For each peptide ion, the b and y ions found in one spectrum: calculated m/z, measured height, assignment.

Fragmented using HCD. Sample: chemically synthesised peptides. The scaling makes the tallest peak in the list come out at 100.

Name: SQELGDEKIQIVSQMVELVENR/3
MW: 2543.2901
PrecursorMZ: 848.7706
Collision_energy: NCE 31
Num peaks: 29
175.119 20 y1
216.098 100 b2
289.162 30 y2
345.140 56 b3
418.204 30 y3
458.225 10 b4
515.246 7 b5
517.273 38 y4
564.780 16 b10++
621.322 13 b11++
630.357 36 y5
670.856 11 b12++
759.400 74 y6
843.922 8 b15++
858.468 84 y7
989.508 71 y8
1000.495 20 b9
1100.586 21 y19++
1117.567 23 y9
1128.553 30 b10
1165.107 8 y20++
1204.599 74 y10
1241.637 16 b11
1303.667 34 y11
1340.706 13 b12
1416.752 16 y12
1427.738 7 b13
1544.810 7 y13
1657.894 10 y14

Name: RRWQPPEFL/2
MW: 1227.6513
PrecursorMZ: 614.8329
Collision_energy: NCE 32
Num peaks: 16
132.102 8 y1
279.170 20 y2
313.210 6 b2
314.177 5 b4++
362.704 8 b5++
411.230 9 b6++
475.751 100 b7++
499.289 7 b3
505.266 14 y4
549.286 18 b8++
602.318 91 y5
627.347 26 b4
724.400 2 b5
916.456 5 y7
950.495 4 b7
1072.557 4 y8

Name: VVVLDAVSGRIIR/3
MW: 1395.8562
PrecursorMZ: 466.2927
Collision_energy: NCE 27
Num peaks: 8
175.119 2 y1
199.144 15 b2
298.213 2 b3
436.277 8 y8++
493.791 14 y9++
550.333 30 y10++
599.867 100 y11++
649.401 14 y12++